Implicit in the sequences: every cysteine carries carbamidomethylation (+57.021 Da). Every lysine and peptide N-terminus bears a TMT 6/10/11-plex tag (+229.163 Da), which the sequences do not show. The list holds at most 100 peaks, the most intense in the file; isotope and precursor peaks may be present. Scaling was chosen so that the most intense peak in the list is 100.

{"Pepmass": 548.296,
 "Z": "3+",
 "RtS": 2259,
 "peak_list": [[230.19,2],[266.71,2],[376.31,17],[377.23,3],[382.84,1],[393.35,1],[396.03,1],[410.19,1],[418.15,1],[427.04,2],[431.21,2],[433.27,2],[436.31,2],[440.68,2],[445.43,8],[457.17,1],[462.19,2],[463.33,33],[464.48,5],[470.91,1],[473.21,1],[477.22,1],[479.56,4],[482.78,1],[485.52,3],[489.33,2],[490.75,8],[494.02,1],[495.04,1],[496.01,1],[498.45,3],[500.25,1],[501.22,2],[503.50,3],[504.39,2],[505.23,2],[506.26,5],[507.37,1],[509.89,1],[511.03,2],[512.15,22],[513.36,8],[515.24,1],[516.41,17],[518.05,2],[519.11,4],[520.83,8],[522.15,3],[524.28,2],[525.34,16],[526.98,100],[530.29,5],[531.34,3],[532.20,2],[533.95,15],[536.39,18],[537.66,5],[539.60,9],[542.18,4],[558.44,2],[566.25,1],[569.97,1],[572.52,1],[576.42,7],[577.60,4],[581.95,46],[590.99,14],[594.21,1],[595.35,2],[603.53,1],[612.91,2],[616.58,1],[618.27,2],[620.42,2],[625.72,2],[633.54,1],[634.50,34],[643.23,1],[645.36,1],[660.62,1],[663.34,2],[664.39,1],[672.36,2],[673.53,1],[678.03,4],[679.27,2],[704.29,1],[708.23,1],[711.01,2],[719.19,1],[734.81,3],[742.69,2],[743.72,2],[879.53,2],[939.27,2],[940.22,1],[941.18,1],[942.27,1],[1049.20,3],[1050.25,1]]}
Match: TTDATCTSLSK
Assignment confidence: 0.90
Elemental formula: C62[13C]8H121N15[15N]2O25S
Calculated mass: 1641.8649 Da
Share of listed intensity explained: 34%
Bonds covered: 4 of 10
From protein: F-box/LRR-repeat protein 20 (FBXL20, Q96IG2)
Species: Homo sapiens
Precursor neutral mass: 1641.866 Da
Peak annotations:
- 376.31: y1
- 463.33: y2
- 576.42: y3
- 663.34: y4
- 490.75: b7++
- 590.99: b9++
- 634.50: b10++
- 558.44: y3-H2O
- 525.34: b8-H2O++
- 581.95: b9-H2O++
- 377.23: y1 iso1
- 464.48: y2 iso1
- 664.39: y4 iso1

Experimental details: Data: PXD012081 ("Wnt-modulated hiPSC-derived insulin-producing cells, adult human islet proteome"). organism=Homo sapiens. Conditions of this sample: run type: fraction series; material: hiPSC-derived pancreatic endocrine cells and adult pancreatic islets (mixed in TMT pool); extract: basic pH reversed-phase peptide fraction. Digestion protease: trypsin. The mass spectrometer used was Orbitrap Fusion, with CID as the fragmentation method. MS2 resolution: low (0.5 m/z tolerance).